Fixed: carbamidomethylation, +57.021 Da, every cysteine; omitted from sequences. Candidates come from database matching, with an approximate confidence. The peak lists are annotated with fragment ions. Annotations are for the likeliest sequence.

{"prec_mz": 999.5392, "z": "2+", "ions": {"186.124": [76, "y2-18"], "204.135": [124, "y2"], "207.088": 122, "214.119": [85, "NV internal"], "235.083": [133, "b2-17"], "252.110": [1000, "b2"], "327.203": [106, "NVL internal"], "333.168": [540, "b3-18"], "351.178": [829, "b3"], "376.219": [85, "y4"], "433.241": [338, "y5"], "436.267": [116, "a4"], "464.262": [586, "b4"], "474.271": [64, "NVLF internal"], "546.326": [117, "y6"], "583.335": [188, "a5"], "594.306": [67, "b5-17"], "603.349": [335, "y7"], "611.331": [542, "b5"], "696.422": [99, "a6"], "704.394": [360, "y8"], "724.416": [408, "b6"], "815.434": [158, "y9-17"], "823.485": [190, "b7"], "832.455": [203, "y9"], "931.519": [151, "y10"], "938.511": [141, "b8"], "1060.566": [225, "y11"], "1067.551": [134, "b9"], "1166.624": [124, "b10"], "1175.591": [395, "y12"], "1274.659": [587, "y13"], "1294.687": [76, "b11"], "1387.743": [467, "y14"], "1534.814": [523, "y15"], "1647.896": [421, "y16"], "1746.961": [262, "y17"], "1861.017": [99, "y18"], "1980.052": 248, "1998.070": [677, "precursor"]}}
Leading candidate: HNVLFIVDEVQTGLGATGK (almost certain, 99%)
Formula: C89H144N24O28; Theoretical neutral mass: 1997.0582 Da; Mass error: +2.8 ppm; Order taken from the database: A16-T17, G18-K19

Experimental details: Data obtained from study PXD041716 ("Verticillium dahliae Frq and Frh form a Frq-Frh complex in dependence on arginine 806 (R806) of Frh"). Sample species: Verticillium dahliae JR2. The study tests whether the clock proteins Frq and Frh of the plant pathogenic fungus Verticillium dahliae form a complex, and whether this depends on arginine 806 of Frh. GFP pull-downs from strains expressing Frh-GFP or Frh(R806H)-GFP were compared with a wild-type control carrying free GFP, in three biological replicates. Conditions of this sample: strain: JR2; material: mycelium; medium: simulated xylem medium; time: 2 days; extract: GFP pull-down eluate. The protease used was trypsin. MS/MS acquired on Q Exactive HF. Where isotope peaks gave a fragment's charge, it was converted to its singly charged m/z.